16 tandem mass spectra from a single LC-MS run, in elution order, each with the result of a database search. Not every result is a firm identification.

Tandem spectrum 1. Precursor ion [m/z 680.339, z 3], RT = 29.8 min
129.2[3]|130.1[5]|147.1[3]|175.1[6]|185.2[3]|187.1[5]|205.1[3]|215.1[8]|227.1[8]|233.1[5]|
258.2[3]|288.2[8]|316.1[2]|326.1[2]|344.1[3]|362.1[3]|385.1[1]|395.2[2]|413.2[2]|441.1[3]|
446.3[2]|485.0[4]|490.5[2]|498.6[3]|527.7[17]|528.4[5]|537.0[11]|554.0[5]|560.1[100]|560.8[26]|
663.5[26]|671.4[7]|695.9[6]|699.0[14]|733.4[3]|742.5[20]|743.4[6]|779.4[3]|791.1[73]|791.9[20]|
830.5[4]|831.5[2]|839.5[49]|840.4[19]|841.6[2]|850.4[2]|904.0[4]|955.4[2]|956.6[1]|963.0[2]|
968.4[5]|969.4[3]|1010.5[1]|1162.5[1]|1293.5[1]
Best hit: ECEPPSAGAAVTARPGQEIR (fairly confident, 90%)
Protein match: Endoplasmic reticulum junction formation protein lunapark (LNPK, Q9C0E8)
Precursor neutral mass: 2037.995 Da
Ions assigned: 175.1: y1, 205.1: a2, 215.1: b2-H2O, 233.1: b2, 288.2: y2, 344.1: b3-H2O, 362.1: b3, 441.1: b4-H2O, 527.7: y16 3+, 560.1: y17 3+, 663.5: y13 2+, 699.0: y14 2+, 733.4: y15-H2O 2+, 742.5: y15 2+, 791.1: y16 2+, 830.5: y17-H2O 2+, 839.5: y17 2+, 904.0: y18 2+, 955.4: y19 2+

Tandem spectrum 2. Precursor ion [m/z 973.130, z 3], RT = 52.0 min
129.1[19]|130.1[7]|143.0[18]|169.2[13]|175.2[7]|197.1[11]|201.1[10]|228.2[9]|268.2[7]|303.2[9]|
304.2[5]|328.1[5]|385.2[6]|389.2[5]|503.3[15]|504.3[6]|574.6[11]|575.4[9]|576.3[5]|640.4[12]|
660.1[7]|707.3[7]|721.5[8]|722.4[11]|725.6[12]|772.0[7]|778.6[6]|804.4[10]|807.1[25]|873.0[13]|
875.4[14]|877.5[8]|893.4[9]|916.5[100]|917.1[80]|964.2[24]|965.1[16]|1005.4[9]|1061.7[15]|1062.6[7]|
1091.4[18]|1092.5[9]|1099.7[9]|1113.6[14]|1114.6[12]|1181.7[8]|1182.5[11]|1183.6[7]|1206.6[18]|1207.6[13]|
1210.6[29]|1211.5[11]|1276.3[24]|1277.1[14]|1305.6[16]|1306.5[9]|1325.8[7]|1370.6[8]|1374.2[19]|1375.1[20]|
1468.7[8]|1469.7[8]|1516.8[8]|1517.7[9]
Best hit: GIPVMGHSEGICHMYVDSEASVDKVTR (fairly confident, 90%)
Protein match: Delta-1-pyrroline-5-carboxylate synthase (ALDH18A1, P54886)
Precursor neutral mass: 2916.368 Da
Ions assigned: 143.0: a2, 268.2: b3, 503.3: y4, 504.3: y4 isotope, 660.1: b13 2+, 725.6: b14 2+, 804.4: y7, 807.1: b15 2+, 875.4: y8, 916.5: y25 3+, 1005.4: y18 2+, 1113.6: y20 2+, 1182.5: y21 2+, 1206.6: y11, 1207.6: y11 isotope, 1210.6: y22 2+, 1276.3: y23 2+, 1305.6: y12, 1306.5: y12 isotope, 1325.8: y24 2+, 1374.2: y25 2+, 1468.7: y13, 1469.7: y13 isotope

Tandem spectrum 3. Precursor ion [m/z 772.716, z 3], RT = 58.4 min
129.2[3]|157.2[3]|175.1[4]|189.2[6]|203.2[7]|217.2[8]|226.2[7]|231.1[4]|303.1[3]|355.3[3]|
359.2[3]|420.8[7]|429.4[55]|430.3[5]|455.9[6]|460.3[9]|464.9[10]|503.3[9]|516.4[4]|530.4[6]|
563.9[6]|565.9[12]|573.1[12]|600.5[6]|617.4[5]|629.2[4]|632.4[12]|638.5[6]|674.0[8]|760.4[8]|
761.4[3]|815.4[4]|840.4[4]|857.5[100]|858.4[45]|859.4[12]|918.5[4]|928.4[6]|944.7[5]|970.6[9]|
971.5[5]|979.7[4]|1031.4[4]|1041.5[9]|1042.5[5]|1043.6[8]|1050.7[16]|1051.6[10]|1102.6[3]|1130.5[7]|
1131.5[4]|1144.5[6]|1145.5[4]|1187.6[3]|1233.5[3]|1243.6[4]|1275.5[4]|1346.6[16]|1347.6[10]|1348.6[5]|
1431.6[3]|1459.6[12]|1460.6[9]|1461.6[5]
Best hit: LCPDTRVEETMALPQEGSLAR (fairly confident, 90%)
Protein match: Dynamin-binding protein (DNMBP, Q6XZF7)
Precursor neutral mass: 2315.126 Da
Ions assigned: 157.2: y1-H2O, 175.1: y1, 189.2: a2, 217.2: b2, 359.2: y3, 429.4: y8 2+ or b4, 503.3: y5, 530.4: b5, 563.9: b10-H2O 2+, 573.1: b10 2+, 632.4: y6, 638.5: b11 2+, 674.0: b12 2+, 760.4: y7, 761.4: y7 isotope, 857.5: y8, 858.4: y8 isotope, 944.7: y17 2+, 970.6: y9, 971.5: y9 isotope, 979.7: b18 2+, 1041.5: y10, 1042.5: y10 isotope, 1043.6: b9, 1050.7: y19 2+, 1144.5: b10, 1145.5: b10 isotope, 1275.5: b11, 1346.6: b12, 1347.6: b12 isotope, 1459.6: b13, 1460.6: b13 isotope

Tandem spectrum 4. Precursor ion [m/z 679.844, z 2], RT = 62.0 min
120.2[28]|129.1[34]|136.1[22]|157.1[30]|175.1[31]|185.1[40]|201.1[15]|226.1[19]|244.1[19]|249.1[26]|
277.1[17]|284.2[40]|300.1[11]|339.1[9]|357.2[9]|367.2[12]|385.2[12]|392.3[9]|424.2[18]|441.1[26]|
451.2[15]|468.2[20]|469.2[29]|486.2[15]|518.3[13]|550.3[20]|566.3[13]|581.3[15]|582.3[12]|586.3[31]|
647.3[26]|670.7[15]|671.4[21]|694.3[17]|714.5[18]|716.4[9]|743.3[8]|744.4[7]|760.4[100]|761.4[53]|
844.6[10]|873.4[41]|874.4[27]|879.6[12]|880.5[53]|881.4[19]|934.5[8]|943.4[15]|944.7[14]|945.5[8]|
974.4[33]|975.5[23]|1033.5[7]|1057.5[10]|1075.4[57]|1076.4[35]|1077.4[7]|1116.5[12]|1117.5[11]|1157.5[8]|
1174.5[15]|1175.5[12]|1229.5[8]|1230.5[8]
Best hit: SPVTTLLECMHK (fairly confident, 90%)
Protein match: Double-stranded RNA-specific adenosine deaminase (ADAR, P55265)
Precursor neutral mass: 1357.673 Da
Ions assigned: 129.1: y1-H2O, 157.1: a2, 185.1: b2, 284.2: y2 or b3, 357.2: a4, 367.2: b4-H2O, 385.2: b4, 468.2: b5-H2O, 486.2: b5, 518.3: y4, 581.3: b6-H2O, 647.3: y5, 670.7: precursor-H2O 2+, 694.3: b7-H2O, 743.3: y6-NH3, 760.4: y6, 761.4: y6 isotope, 873.4: y7, 874.4: y7 isotope, 974.4: y8, 975.5: y8 isotope, 1057.5: b10-H2O or y9-H2O, 1075.4: y9, 1076.4: y9 isotope, 1157.5: y10-NH3, 1174.5: y10, 1175.5: y10 isotope

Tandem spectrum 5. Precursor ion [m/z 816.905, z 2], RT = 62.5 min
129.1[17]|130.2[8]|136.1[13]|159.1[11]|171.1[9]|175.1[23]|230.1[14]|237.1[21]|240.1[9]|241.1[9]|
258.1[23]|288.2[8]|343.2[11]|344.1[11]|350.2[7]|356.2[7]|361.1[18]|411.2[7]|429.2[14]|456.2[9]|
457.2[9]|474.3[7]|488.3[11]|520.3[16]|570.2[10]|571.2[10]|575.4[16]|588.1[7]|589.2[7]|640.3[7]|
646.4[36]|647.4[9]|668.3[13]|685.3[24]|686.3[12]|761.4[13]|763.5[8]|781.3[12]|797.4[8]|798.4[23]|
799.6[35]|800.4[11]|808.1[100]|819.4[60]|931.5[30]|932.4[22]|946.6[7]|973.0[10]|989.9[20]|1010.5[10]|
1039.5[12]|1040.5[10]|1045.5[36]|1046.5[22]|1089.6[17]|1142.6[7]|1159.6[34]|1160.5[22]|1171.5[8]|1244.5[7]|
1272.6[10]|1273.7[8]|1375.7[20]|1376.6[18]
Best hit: QECLNNIGDASSLIR (fairly confident, 90%)
Protein match: Transportin-2 (TNPO2, O14787)
Precursor neutral mass: 1631.795 Da
Ions assigned: 175.1: y1, 230.1: a2, 240.1: b2-H2O, 258.1: b2, 288.2: y2, 343.2: b3-H2O, 344.1: b3-NH3, 361.1: b3, 456.2: b4-H2O, 474.3: b4, 488.3: y4, 570.2: b5-H2O, 575.4: y5, 588.1: b5, 646.4: y6, 647.4: y6 isotope, 685.3: b6-NH3, 686.3: b6-NH3 isotope, 761.4: y7, 797.4: b7-H2O, 808.1: precursor-H2O 2+, 931.5: y9, 932.4: y9 isotope, 1045.5: y10, 1046.5: y10 isotope, 1142.6: y11-NH3, 1159.6: y11, 1160.5: y11 isotope, 1272.6: y12, 1273.7: y12 isotope, 1375.7: y13, 1376.6: y13 isotope

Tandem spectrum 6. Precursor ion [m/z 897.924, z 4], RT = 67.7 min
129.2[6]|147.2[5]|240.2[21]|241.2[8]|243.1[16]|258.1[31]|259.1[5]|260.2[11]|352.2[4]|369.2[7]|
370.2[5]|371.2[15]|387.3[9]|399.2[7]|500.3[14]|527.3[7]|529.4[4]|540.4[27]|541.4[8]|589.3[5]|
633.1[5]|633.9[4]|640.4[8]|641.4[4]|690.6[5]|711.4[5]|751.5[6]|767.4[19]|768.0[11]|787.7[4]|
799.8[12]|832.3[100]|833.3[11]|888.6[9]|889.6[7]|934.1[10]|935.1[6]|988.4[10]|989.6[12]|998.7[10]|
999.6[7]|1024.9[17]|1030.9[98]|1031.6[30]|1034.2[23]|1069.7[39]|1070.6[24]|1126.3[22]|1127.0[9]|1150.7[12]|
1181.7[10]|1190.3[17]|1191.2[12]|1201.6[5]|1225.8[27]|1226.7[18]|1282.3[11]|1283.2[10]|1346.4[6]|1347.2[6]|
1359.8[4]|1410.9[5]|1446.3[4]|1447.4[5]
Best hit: not identified
Precursor neutral mass: 3587.667 Da

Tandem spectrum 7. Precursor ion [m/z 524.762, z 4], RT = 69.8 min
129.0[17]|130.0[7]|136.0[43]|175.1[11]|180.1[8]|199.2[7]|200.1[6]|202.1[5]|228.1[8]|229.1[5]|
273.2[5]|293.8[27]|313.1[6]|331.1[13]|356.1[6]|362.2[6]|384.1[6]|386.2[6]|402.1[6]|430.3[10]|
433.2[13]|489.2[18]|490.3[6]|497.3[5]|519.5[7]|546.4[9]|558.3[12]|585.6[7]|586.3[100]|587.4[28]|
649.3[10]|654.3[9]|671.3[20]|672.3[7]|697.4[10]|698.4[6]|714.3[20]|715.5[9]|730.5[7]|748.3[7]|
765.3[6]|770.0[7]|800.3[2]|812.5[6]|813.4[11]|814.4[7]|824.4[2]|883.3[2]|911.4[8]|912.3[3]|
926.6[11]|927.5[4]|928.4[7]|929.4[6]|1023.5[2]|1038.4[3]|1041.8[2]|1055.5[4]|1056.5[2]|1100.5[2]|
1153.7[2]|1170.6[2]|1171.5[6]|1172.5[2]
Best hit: QLHWAEYIENYCLGTKK (fairly confident, 90%)
Protein match: Fatty acyl-CoA reductase 1 (FAR1, Q8WVX9)
Precursor neutral mass: 2095.019 Da
Ions assigned: 129.0: y1-H2O, 136.0: immonium Y, 362.2: b3-NH3, 433.2: y4, 546.4: y5, 649.3: y6, 748.3: b6-NH3, 765.3: b6, 812.5: y7, 926.6: y8, 927.5: y8 isotope, 928.4: b7, 1023.5: b8-H2O, 1041.8: b8, 1055.5: y9, 1056.5: y9 isotope, 1170.6: b9

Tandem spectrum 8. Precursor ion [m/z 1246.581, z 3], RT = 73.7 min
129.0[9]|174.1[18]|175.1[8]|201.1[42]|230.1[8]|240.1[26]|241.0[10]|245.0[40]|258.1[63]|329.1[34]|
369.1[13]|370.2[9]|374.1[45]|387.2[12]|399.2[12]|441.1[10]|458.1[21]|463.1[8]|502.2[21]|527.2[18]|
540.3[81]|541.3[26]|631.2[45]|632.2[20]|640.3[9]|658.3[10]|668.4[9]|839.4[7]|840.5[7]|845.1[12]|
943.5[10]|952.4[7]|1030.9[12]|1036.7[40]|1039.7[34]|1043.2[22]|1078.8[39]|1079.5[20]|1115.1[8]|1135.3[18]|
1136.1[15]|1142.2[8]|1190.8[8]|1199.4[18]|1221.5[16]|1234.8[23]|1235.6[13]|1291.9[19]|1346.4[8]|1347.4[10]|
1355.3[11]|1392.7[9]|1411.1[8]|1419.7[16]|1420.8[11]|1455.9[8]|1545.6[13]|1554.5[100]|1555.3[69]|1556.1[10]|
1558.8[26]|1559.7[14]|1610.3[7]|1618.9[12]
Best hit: [Acetyl]-MAEQEPTAEQLAQIAAENEEDEHSVNYKPPAQK (fairly confident, 90%)
Chemical formula: C158H245N43O60S
Calculated monoisotopic mass: 3736.7163 Da
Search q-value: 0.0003
Protein match: Rho GDP-dissociation inhibitor 1 (ARHGDIA, P52565)
Precursor neutral mass: 3736.721 Da
Order not fixed by the main ion series: M1-A2, P6-A8, Q10-L11, A16-Y27, P29-K33
Ions assigned: 245.0: b2, 258.1: y2-NH3, 374.1: b3, 502.2: b4, 540.3: y5, 541.3: y5 isotope, 631.2: b5, 632.2: b5 isotope, 668.4: y6, 1036.7: y28 3+, 1043.2: y18 2+, 1078.8: y19 2+, 1079.5: y29 3+, 1135.3: y20 2+, 1190.8: y21-NH3 2+, 1199.4: y21 2+, 1234.8: y22 2+, 1346.4: y24-H2O 2+, 1355.3: y24 2+, 1419.7: y25 2+, 1554.5: y28 2+, 1618.9: y29 2+

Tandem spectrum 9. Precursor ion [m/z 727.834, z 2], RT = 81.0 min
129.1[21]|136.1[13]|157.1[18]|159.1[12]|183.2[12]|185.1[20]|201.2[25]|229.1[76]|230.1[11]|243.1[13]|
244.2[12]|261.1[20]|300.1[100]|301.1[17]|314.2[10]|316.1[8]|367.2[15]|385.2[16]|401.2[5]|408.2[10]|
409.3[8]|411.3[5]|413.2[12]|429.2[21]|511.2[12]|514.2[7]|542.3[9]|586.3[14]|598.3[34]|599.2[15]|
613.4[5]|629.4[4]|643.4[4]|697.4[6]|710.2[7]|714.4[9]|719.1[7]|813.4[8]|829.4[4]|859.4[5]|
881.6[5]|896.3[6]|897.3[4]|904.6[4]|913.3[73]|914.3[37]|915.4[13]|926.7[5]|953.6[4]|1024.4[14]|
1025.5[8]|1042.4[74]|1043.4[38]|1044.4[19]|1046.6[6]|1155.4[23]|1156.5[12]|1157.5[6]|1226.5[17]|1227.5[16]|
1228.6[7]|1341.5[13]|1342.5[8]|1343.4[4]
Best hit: LDALEWESCFNK (fairly confident, 90%)
Protein match: Golgi-specific brefeldin A-resistance guanine nucleotide exchange factor 1 (GBF1, Q92538)
Precursor neutral mass: 1453.653 Da
Ions assigned: 129.1: y1-H2O, 159.1: immonium W, 201.2: a2, 229.1: b2, 243.1: y2-H2O, 261.1: y2, 300.1: b3, 385.2: a4, 408.2: y3, 413.2: b4, 511.2: y4, 514.2: a5, 542.3: b5, 598.3: y5, 599.2: y5 isotope, 829.4: a7, 896.3: y7-NH3, 897.3: y7-NH3 isotope, 913.3: y7, 914.3: y7 isotope, 1024.4: y8-H2O, 1025.5: y8-H2O isotope, 1042.4: y8, 1043.4: y8 isotope, 1155.4: y9, 1156.5: y9 isotope, 1226.5: y10, 1227.5: y10 isotope, 1341.5: y11, 1342.5: y11 isotope

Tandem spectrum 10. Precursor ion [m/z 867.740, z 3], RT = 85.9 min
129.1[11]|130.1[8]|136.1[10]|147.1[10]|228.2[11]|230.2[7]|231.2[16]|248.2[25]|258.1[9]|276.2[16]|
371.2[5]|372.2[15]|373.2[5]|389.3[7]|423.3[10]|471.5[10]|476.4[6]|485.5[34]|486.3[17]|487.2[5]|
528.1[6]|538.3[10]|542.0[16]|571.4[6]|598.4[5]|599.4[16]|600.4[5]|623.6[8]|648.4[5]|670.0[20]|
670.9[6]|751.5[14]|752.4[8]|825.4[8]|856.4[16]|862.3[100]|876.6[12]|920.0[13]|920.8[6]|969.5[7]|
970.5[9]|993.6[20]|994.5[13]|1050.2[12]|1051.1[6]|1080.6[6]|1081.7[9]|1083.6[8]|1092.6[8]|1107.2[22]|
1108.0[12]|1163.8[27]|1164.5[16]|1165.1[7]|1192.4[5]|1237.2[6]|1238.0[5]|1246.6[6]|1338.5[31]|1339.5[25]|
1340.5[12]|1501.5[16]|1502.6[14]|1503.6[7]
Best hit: no peptide assigned
Precursor neutral mass: 2600.198 Da

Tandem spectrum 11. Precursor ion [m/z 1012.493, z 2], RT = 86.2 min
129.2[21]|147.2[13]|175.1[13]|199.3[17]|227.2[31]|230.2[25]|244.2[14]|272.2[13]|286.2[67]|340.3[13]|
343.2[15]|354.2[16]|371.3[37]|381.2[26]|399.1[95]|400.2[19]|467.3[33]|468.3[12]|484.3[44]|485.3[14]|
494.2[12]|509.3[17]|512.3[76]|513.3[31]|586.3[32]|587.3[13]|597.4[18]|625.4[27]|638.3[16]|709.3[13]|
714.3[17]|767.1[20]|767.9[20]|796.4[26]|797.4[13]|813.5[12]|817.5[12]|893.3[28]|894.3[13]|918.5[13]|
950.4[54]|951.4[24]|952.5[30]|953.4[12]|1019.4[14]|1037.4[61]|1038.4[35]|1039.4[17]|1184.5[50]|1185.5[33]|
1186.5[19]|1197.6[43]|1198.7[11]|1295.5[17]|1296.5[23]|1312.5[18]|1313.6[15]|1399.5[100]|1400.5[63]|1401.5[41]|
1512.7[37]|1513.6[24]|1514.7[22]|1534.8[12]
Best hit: LGDLLISQFSGPSAEQMCK (fairly confident, 90%)
Protein match: Rho guanine nucleotide exchange factor 2 (ARHGEF2, Q92974)
Precursor neutral mass: 2022.971 Da
Ions assigned: 129.2: y1-H2O, 147.2: y1, 286.2: b3, 371.3: a4, 381.2: y3 or b4-H2O, 399.1: b4, 400.2: b4 isotope, 484.3: a5, 494.2: b5-H2O, 509.3: y4, 512.3: b5, 513.3: b5 isotope, 597.4: a6, 625.4: b6, 638.3: y5, 709.3: y6, 796.4: y7, 797.4: y7 isotope, 813.5: y15 2+, 893.3: y8, 894.3: y8 isotope, 918.5: y17-H2O 2+, 950.4: y9, 951.4: y9 isotope, 1019.4: y10-H2O, 1037.4: y10, 1038.4: y10 isotope, 1184.5: y11, 1185.5: y11 isotope, 1295.5: y12-NH3, 1312.5: y12, 1313.6: y12 isotope, 1399.5: y13, 1400.5: y13 isotope, 1512.7: y14, 1513.6: y14 isotope

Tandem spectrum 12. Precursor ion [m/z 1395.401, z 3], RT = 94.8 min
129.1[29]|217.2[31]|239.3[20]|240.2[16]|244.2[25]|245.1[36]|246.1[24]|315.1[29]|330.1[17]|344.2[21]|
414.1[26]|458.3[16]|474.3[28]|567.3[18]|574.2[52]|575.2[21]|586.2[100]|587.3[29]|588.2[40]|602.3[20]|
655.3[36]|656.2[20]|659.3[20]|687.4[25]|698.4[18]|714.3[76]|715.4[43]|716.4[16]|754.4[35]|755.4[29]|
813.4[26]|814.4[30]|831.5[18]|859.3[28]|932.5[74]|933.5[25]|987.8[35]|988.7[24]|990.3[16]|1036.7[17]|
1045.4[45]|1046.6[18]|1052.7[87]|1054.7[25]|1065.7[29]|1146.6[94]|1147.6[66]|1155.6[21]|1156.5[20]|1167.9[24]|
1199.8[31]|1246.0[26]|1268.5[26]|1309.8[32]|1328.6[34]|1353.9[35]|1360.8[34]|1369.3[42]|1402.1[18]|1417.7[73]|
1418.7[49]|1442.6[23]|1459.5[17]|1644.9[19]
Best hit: unidentified
Precursor neutral mass: 4183.181 Da

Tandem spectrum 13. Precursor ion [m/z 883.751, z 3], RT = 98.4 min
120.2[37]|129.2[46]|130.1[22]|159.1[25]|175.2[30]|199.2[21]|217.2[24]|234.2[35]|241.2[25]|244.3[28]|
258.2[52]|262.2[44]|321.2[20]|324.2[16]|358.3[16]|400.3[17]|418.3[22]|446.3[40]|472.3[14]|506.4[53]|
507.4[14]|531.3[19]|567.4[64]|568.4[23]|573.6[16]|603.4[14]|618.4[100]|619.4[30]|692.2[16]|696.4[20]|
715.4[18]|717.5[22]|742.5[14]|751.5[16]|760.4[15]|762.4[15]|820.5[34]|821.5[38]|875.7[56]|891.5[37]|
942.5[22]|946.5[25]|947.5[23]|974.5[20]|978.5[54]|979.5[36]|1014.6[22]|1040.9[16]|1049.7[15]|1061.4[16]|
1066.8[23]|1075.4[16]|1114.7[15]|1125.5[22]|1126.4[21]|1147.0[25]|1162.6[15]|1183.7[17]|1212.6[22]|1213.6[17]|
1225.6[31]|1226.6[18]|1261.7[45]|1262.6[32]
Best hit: NFSSISAALEDSQSSFSACVPSLSSK (fairly confident, 90%)
Protein match: Conserved oligomeric Golgi complex subunit 2 (COG2, Q14746)
Precursor neutral mass: 2648.231 Da
Ions assigned: 120.2: immonium F, 129.2: y1-H2O, 217.2: y2-NH3, 234.2: y2, 244.3: b2-H2O, 262.2: b2, 321.2: y3, 418.3: b4-H2O, 446.3: y9 2+ or b9 2+, 531.3: b5-H2O, 618.4: y6, 619.4: y6 isotope, 717.5: y7, 760.4: b8-H2O, 820.5: y8, 891.5: y9 or b9, 978.5: y10, 979.5: y10 isotope, 1125.5: y11, 1212.6: y12, 1213.6: y12 isotope

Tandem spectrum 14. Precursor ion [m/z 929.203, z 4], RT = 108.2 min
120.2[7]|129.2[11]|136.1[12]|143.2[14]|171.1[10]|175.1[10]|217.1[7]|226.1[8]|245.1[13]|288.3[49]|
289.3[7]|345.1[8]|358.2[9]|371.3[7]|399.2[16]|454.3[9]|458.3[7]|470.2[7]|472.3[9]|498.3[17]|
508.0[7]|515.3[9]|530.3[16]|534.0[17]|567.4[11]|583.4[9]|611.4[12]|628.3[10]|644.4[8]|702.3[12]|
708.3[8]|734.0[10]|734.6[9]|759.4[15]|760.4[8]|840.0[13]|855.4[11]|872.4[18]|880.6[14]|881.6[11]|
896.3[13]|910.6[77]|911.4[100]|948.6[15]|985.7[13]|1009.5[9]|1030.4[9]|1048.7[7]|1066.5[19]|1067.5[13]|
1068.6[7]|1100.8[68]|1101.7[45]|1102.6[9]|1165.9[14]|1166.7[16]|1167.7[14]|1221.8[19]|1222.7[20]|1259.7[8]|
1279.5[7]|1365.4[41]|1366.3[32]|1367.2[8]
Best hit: GIDDNLDEIPDGEMPQVDHLVFVVHGIGPVCDLR (fairly confident, 90%)
Protein match: SEC23-interacting protein (SEC23IP, Q9Y6Y8)
Precursor neutral mass: 3712.783 Da
Ions assigned: 120.2: immonium F, 143.2: a2, 171.1: b2, 175.1: y1, 288.3: y2, 498.3: b5-NH3, 515.3: b5, 534.0: y10 2+, 583.4: y11 2+, 611.4: b6-NH3, 628.3: b6, 702.3: y6, 759.4: y7, 760.4: y7 isotope, 840.0: y23 3+, 855.4: b8-NH3 or y8-NH3, 872.4: b8 or y8, 910.6: y25 3+, 948.6: y26 3+ or b26 3+, 1048.7: y10-H2O, 1066.5: y10, 1067.5: y10 isotope, 1100.8: y20 2+, 1165.9: y11 or y21 2+, 1221.8: y22-H2O 2+, 1365.4: y25 2+

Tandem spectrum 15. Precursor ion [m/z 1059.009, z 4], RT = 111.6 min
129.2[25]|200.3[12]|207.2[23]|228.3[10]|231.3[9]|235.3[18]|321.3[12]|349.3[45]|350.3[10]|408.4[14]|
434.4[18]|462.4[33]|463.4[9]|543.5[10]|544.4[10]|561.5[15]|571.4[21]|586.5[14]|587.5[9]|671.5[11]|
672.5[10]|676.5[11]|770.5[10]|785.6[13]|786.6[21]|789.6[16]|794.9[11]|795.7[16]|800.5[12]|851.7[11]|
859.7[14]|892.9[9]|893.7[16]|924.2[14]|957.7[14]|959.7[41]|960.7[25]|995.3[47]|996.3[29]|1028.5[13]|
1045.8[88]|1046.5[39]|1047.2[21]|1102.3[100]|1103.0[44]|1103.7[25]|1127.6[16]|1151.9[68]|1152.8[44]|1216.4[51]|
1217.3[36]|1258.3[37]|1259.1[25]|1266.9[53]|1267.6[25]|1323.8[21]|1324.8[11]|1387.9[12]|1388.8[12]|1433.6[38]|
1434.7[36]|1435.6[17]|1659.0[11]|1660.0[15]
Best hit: SFNIVDIKPANMEELTEVITAAEFHPNSCNTFVYSSSK (fairly confident, 90%)
Protein match: Serine/threonine-protein phosphatase 2A 55 kDa regulatory subunit B alpha isoform (PPP2R2A, P63151)
Precursor neutral mass: 4232.007 Da
Ions assigned: 129.2: y1-H2O, 207.2: a2, 235.3: b2, 321.3: y3, 349.3: b3, 350.3: b3 isotope, 408.4: y4, 462.4: b4, 463.4: b4 isotope, 543.5: b10 2+ or b5-H2O, 561.5: b5, 571.4: y5, 676.5: b6, 789.6: b7, 794.9: b14 2+, 800.5: y7-NH3, 851.7: b15 2+, 859.7: y15 2+, 924.2: y16 2+, 959.7: y17 2+, 995.3: y18 2+, 1045.8: y19 2+, 1102.3: y20 2+, 1151.9: y21 2+, 1216.4: y22 2+, 1266.9: y23 2+, 1387.9: y25 2+, 1433.6: y13, 1434.7: y13 isotope, 1659.0: y30 2+

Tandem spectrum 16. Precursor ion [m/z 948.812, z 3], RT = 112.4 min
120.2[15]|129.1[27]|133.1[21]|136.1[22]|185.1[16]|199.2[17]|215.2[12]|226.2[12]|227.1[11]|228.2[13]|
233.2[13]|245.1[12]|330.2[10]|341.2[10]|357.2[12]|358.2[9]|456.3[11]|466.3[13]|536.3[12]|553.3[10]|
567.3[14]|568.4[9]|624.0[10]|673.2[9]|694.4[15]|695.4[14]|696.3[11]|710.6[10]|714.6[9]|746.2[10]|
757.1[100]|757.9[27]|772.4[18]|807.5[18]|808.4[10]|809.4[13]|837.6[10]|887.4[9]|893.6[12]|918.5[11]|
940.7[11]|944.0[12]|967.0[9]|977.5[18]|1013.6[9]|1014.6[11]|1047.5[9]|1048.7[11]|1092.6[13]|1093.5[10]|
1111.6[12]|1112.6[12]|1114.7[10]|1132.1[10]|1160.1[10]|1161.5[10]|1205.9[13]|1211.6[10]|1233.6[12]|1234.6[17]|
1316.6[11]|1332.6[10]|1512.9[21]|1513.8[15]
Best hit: SNDPQMVAENFVPPLLDAVLIDYQR (fairly confident, 90%)
Chemical formula: C127H198N32O40S
Calculated monoisotopic mass: 2843.4164 Da
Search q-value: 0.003
Protein match: Exportin-1 (XPO1, O14980)
Precursor neutral mass: 2843.414 Da
Order not fixed by the main ion series: S1-M6, A8-F11, P13-L16, A18-V19, I21-D22, Y23-R25
Ions assigned: 120.2: immonium F, 136.1: immonium Y, 185.1: b2-NH3, 466.3: y3, 673.2: b6, 694.4: y5, 757.1: y13 2+, 772.4: b7, 807.5: y6, 808.4: y6 isotope, 977.5: y8, 1092.6: y9, 1093.5: y9 isotope, 1233.6: b11, 1332.6: b12, 1512.9: y13, 1513.8: y13 isotope

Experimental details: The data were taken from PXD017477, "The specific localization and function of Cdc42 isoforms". Sampled organism(s): Homo sapiens. The study asks whether the two splice isoforms of CDC42, the ubiquitous (CDC42u) and the brain isoform (CDC42b), bind different partners. GFP-tagged constitutively active forms of each isoform, and a GFP-only control, were expressed in HEK cells and pulled down with GFP-Trap beads. Co-precipitated proteins were identified by LC-MS/MS with 4 replicates per condition. Proteolytic enzyme: trypsin. Instrument: Orbitrap Fusion; fragmentation: HCD. The fragment scans are low resolution (about ±0.5 m/z).